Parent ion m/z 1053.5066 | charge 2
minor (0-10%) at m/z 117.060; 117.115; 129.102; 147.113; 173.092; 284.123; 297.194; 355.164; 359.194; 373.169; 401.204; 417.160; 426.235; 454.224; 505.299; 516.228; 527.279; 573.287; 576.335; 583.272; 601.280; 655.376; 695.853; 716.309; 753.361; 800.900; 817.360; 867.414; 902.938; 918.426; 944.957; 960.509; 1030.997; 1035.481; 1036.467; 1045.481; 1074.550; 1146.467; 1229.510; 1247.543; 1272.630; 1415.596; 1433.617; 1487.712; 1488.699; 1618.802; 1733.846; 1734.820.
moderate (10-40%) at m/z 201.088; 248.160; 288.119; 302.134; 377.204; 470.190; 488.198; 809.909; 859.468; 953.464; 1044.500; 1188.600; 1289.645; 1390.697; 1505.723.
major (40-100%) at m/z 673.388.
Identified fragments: 147.113 y1 +K | 248.160 y2 +T | 377.204 y3 +E | 505.299 y4 +K | 576.335 y5 +A | 673.388 y6 +P | 859.468 y7 +W | 960.509 y8 +T | 1074.550 y9 +N | 1188.600 y10 +N | 1289.645 y11 +T | 1390.697 y12 +T | 695.853 y12^2+ | 1505.723 y13 +D | 753.361 y13^2+ | 1618.802 y14 +I | 809.909 y14^2+ | 1733.846 y15 +D | 867.414 y15^2+ | 902.938 y16^2+ +A | 953.464 y17^2+ +T | 201.088 b2 +AE | 302.134 b3 +T | 373.169 b4 +A | 488.198 b5 +D | 601.280 b6 +I | 716.309 b7 +D | 817.360 b8 +T | 1247.543 b12 | 1433.617 b13 +W | 129.102 y1-H2O | 359.194 y3-H2O | 655.376 y6-H2O | 1272.630 y11-NH3 | 1487.712 y13-H2O | 1488.699 y13-NH3 | 800.900 y14-H2O^2+ | 944.957 y17-NH3^2+ | 284.123 b3-H2O | 355.164 b4-H2O | 470.190 b5-H2O | 583.272 b6-H2O | 1229.510 b12-H2O | 1415.596 b13-H2O | 173.092 a2 | 573.287 a6 | 1044.500 parent-H2O^2+ | 288.119 int(TAD) | 297.194 int(PAK) | 401.204 int(TADI) | 417.160 int(ETAD) | 426.235 int(PAKE) | 527.279 int(PAKET)
Proposed peptide: AETADIDTTNNTWPAKETK (99%)
Modified residues: none; Chemical formula: C89H140N24O35; Precursor mass error: +3.5 ppm; Bonds covered: 17 of 18; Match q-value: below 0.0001; Neutral mass: 2104.999 Da; Order not shown by the fragments: A1-E2

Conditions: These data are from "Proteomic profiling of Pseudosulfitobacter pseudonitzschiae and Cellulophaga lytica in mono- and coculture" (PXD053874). Species in the dataset: Cellulophaga lytica and Pseudosulfitobacter pseudonitzschiae. Conditions of this sample: material: cells from agar colonies; medium: RMAR agar (1.2% agar). Proteolytic enzyme: trypsin. Setup: Orbitrap Exploris 480, HCD.